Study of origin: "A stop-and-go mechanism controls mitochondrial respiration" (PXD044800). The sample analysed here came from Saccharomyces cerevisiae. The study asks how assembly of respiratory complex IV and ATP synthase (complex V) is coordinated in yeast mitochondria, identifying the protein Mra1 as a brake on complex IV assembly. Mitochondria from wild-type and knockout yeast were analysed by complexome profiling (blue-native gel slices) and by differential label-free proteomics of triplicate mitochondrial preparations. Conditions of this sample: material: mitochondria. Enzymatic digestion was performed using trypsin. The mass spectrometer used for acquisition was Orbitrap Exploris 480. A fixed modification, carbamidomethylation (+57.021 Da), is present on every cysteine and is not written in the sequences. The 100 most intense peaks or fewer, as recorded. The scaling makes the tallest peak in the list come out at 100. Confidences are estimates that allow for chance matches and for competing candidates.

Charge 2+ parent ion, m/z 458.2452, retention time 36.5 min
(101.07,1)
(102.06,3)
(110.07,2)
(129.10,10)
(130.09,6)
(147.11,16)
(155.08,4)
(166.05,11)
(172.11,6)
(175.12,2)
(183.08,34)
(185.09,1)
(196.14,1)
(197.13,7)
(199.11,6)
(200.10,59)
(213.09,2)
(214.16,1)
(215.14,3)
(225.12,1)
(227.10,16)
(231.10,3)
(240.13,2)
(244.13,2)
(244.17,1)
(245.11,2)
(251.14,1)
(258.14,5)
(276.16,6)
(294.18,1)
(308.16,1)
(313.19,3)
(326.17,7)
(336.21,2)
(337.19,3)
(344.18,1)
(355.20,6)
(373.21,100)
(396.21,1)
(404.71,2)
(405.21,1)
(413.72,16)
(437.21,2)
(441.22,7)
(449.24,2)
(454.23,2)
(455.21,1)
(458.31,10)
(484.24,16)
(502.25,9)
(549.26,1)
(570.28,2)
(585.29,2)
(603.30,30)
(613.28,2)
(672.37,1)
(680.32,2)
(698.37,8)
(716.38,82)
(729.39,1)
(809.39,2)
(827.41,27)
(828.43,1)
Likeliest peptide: AQLTEPEK
ID confidence: 0.90
Modifications: none; Formula: C39H66N10O15; Calculated monoisotopic mass: 914.4709 Da; Intensity explained: 86%; Bonds covered: 6 of 7; Organism: Saccharomyces cerevisiae; Precursor neutral mass: 914.476 Da; Peptide ends: one end was not made by the enzyme
Labelled peaks:
147.11  y1
276.16  y2
373.21  y3
502.25  y4
603.30  y5
716.38  y6
200.10  b2
313.19  b3
129.10  y1-H2O
130.09  y1-NH3
258.14  y2-H2O
355.20  y3-H2O
484.24  y4-H2O
585.29  y5-H2O
698.37  y6-H2O
827.41  y7-NH3
413.72  y7-H2O++
183.08  b2-NH3
172.11  a2
449.24  precursor-H2O++
197.13  internal LT-H2O
199.11  internal EP-CO
213.09  internal TE-H2O
215.14  internal LT
227.10  internal EP
231.10  internal TE
326.17  internal LTE-H2O
344.18  internal LTE
101.07  Q immonium
102.06  E immonium